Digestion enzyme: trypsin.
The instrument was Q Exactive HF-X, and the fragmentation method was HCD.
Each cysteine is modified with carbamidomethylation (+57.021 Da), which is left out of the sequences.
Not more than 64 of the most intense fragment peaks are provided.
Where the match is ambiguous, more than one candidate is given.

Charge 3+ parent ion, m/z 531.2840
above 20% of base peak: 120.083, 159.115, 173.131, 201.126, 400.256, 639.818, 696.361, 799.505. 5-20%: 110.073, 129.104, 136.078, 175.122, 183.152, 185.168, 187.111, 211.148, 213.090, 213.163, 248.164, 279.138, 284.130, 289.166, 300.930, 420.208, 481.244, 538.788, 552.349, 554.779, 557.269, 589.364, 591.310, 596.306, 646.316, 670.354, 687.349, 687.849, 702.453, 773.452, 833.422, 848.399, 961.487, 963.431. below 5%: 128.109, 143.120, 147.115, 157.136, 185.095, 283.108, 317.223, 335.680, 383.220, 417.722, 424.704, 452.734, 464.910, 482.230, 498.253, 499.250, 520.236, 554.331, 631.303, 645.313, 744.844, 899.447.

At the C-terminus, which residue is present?
R, that is, arginine.

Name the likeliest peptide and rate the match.
SILSDLEKDEMRR
ID confidence: near certain, 99%
Also possible: none found

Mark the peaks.
* 173.131 = a2
* 696.361 = y11^2+
* 639.818 = y10^2+
* 201.126 = b2
* 538.788 = y8^2+
* 175.122 = y1
* 687.849 = y11-NH3^2+
* 596.306 = y9^2+
* 591.310 = y4
* 687.349 = y11-H2O^2+
* 417.722 = y6^2+

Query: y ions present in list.
y1, y4, y6, y8, y9, y10 and y11.